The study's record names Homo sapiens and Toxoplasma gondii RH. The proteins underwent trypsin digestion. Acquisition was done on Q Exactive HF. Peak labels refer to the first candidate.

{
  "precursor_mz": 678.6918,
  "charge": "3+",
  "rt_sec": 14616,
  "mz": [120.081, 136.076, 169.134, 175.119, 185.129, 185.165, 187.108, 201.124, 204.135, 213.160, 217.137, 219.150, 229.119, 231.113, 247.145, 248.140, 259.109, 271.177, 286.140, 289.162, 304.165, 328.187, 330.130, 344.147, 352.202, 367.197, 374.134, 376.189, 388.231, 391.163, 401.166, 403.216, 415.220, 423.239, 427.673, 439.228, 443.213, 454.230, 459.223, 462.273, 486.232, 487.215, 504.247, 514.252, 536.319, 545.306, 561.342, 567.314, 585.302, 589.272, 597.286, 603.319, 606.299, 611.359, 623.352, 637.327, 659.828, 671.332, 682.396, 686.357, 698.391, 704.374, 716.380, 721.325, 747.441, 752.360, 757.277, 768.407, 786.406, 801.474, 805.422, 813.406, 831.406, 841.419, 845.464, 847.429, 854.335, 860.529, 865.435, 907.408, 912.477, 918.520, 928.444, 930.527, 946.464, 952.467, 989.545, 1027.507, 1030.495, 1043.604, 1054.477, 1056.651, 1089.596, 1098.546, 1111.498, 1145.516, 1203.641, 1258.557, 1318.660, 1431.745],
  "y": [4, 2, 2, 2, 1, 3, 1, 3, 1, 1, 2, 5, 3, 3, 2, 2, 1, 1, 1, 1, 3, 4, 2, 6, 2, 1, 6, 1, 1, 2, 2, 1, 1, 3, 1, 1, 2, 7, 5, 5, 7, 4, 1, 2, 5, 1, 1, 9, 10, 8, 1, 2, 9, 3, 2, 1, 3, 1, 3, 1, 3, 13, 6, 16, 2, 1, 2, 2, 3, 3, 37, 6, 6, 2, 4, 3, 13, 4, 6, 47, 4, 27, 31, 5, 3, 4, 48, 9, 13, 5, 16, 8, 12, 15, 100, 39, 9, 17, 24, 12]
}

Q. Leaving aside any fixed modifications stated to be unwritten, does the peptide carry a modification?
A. No modification to report.

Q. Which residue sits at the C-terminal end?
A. That is lysine (K).

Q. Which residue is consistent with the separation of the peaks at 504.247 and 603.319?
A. The observed gap, 99.072, agrees with the residue mass of valine (V), 99.068.

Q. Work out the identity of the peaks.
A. y2+ (204.135); y3+ (367.197); y4+ (454.230); y5+ (567.314); y6+ (704.374); y7+ (805.422); y7++ (403.216); y8+ (918.520); y9+ (989.545); y11+ (1203.641); y12+ (1318.660); y12++ (659.828); y13+ (1431.745); y13++ (716.380); b3+ (391.163); b4+ (504.247); b5+ (603.319); b8+ (946.464); y2-NH3+ (187.108); y6-H2O+ (686.357); b2-NH3+ (259.109); b3-NH3+ (374.134); b4-H2O+ (486.232); b4-NH3+ (487.215); b5-H2O+ (585.302); b6-H2O+ (698.391); b7-H2O+ (813.406); b8-H2O+ (928.444); b9-H2O+ (1027.507); b10-H2O+ (1098.546); a2+ (248.140); int. AI (185.129); int. LV-CO (185.165); int. LS (201.124); int. LV (213.160); int. DL (229.119); int. DVA (286.140); int. DLV (328.187); int. DDV (330.130); int. LDD (344.147); int. FDL (376.189); int. DDVA (401.166); int. AITH (423.239); int. THLS (439.228); int. VLDD (443.213); F immonium (120.081); Y immonium (136.076)

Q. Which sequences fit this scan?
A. QFDLVLDDVAITHLSYGK
Confidence: confident, 99%